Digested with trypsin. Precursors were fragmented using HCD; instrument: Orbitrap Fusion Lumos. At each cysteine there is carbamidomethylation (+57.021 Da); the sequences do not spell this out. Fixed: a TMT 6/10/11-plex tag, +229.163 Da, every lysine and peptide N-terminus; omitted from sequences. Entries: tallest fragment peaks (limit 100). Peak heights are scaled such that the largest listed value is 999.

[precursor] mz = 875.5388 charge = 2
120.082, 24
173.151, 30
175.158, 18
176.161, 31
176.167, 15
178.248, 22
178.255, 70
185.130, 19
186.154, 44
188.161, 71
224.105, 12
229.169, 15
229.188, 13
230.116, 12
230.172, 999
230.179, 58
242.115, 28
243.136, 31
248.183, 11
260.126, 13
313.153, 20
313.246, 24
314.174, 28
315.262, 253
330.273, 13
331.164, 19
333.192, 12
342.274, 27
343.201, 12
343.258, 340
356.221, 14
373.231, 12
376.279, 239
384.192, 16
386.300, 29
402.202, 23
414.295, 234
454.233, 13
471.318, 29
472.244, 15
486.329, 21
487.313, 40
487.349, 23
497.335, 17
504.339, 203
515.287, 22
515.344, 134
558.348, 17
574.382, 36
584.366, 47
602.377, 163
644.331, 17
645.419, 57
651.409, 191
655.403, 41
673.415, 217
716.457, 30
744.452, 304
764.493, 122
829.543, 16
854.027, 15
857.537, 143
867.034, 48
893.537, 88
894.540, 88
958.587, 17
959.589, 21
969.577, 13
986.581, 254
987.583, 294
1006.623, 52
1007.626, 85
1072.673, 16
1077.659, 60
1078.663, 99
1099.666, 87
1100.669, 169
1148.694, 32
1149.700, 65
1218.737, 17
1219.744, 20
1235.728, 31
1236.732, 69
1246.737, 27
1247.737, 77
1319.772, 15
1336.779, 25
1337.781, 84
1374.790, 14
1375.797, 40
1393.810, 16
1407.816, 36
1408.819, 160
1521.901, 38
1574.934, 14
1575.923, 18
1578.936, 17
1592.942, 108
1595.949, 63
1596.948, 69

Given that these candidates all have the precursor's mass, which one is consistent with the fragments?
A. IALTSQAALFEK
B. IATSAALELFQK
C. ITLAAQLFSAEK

B

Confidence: 0.99
Ion assignments: 376.279 [y1+]; 504.339 [y2+]; 651.409 [y3+]; 764.493 [y4+]; 893.537 [y5+]; 1006.623 [y6+]; 1077.659 [y7+]; 1148.694 [y8+]; 1235.728 [y9+]; 1336.779 [y10+]; 1407.816 [y11+]; 343.258 [b1+]; 414.295 [b2+]; 515.344 [b3+]; 602.377 [b4+]; 673.415 [b5+]; 744.452 [b6+]; 857.537 [b7+]; 986.581 [b8+]; 1099.666 [b9+]; 1246.737 [b10+]; 1374.790 [b11+]; 486.329 [y2-H2O+]; 487.313 [y2-NH3+]; 497.335 [b3-H2O+]; 584.366 [b4-H2O+]; 655.403 [b5-H2O+]; 315.262 [a1+]; 386.300 [a2+]; 487.349 [a3+]; 574.382 [a4+]; 645.419 [a5+]; 716.457 [a6+]; 829.543 [a7+]; 958.587 [a8+]; 1218.737 [a10+]; 185.130 [internal-AL]; 230.116 [internal-SAA]; 242.115 [internal-ATS-H2O]; 243.136 [internal-LE]; 260.126 [internal-ATS]; 314.174 [internal-ALE]; 331.164 [internal-ATSA]; 343.201 [internal-SAAL]; 356.221 [internal-LEL]; 120.082 [imm(F)]; 230.172 [whole tag]; 894.540 [y5+ isotope]; 987.583 [b8+ isotope]; 1219.744 [a10+ isotope]